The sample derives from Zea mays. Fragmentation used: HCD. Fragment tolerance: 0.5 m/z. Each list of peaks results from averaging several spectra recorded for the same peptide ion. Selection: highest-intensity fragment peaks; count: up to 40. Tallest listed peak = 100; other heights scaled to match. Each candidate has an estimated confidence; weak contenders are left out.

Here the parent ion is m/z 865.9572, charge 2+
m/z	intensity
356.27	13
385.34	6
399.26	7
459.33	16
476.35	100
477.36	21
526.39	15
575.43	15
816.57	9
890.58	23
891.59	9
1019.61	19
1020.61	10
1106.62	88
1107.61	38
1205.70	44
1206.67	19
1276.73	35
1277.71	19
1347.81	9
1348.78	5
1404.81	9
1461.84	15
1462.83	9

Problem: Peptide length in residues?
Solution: Number of residues: 18.

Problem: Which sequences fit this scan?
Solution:
- GVLGGAAVSESDLVPGFR (confidence 0.99)

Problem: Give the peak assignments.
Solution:
a5+: 356.27
y4-NH3+: 459.33
y4+: 476.35
y4+ iso1: 477.36
b7+: 526.39
y5+: 575.43
y8+: 890.58
y8+ iso1: 891.59
y9+: 1019.61
y9+ iso1: 1020.61
y10+: 1106.62
y10+ iso1: 1107.61
y11+: 1205.70
y11+ iso1: 1206.67
y12+: 1276.73
y12+ iso1: 1277.71
y13+: 1347.81
y13+ iso1: 1348.78
y14+: 1404.81
y15+: 1461.84
y15+ iso1: 1462.83

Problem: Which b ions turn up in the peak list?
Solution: b7.

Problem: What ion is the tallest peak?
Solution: mz=476.35; ion=y4+; description=the last 4 residues (PGFR), charge 1+